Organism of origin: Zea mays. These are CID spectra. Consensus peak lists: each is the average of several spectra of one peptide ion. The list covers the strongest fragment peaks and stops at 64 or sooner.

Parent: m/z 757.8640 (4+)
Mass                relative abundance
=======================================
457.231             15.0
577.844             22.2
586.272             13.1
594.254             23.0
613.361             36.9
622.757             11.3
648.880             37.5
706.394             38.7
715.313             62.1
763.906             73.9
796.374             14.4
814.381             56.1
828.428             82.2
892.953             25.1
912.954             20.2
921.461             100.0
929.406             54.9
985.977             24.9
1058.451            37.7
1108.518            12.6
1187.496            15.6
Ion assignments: 577.844 (y11++) | 613.361 (y12++ +A) | 648.880 (y13++ +A) | 706.394 (y14++ +D) | 763.906 (y15++ +D) | 828.428 (y16++ +E) | 892.953 (y17++ +E) | 921.461 (y18++ +G) | 985.977 (y19++ +E) | 457.231 (b5) | 586.272 (b6 +E) | 715.313 (b7 +E) | 814.381 (b8 +V) | 929.406 (b9 +D) | 1058.451 (b10 +E) | 1187.496 (b11 +E) | 594.254 (b11++) | 622.757 (b12++ +G) | 912.954 (y18-NH3++) | 796.374 (b8-H2O)
Best match: KAAGEEEVDEEGEEDDAAASLRPGVTVVR (99%)
Modified residues: none | Molecular formula: C124H202N36O52 | Calculated monoisotopic mass: 3027.4269 Da | Matched intensity: 98% | Bond coverage: 14 of 28 | Protein match: Rubisco accumulation factor 1, chloroplastic (RAF1, B4FR29) | Protein positions: 281-309 | Residues the ladder does not order: K1-E5, A19-R29